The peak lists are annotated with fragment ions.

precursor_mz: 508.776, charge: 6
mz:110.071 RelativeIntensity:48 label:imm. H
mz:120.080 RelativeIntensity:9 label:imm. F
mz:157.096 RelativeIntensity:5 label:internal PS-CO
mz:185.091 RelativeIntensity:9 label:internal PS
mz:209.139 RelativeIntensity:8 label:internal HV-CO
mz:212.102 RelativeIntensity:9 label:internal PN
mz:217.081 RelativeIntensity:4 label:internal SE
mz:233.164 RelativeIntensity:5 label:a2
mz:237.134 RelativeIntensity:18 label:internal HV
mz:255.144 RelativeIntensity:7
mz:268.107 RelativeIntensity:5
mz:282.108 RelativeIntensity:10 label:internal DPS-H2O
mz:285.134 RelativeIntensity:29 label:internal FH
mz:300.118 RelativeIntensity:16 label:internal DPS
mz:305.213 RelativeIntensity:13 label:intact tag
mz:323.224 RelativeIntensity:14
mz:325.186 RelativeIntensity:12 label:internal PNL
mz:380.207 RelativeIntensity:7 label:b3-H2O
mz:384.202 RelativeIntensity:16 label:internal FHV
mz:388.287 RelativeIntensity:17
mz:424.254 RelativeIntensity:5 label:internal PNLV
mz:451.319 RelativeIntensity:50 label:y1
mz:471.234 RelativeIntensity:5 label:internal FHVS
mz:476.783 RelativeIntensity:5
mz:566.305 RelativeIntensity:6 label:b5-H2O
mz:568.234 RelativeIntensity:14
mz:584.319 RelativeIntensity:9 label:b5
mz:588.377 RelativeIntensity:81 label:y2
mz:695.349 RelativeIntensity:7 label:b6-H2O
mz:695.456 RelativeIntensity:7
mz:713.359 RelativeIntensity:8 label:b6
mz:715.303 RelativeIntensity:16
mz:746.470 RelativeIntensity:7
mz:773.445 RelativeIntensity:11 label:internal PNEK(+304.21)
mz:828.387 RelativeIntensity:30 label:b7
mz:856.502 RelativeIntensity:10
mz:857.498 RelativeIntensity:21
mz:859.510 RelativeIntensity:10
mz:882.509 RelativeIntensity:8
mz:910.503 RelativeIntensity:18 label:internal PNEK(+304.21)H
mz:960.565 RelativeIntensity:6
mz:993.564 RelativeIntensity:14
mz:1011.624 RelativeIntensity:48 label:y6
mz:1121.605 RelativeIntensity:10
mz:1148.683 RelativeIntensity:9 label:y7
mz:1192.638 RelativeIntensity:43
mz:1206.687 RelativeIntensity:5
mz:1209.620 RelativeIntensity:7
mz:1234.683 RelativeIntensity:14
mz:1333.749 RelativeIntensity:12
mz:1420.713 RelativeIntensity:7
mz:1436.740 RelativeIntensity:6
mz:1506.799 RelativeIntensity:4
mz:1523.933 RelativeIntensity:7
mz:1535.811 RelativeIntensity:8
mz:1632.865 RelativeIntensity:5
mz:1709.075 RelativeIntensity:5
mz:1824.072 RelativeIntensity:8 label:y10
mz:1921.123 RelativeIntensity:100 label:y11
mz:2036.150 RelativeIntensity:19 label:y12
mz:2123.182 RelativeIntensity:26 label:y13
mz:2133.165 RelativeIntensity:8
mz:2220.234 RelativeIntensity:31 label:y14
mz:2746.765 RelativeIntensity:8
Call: LFHVSEDPSDPNEK(+304.21)HPNLVHK(+304.21)
Confidence: near certain
Mods: a TMTpro tag on K14 and a TMTpro tag on K21
Monoisotopic mass: 3046.6122 Da
Bond coverage: 11 of 20
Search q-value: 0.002
Taxon: Mus musculus
Measured neutral mass: 3046.612 Da
Stretches of unproven order: L1-S5, N12-K14, P16-V19

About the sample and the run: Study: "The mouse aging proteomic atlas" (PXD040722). The sample is from Mus musculus. Conditions of this sample: strain: C57BL/6J; genotype: wild type; mixed in run: ages 6, 15, 24 and 30 months. The proteins had been digested by trypsin. Acquisition instrument: Orbitrap Fusion Lumos.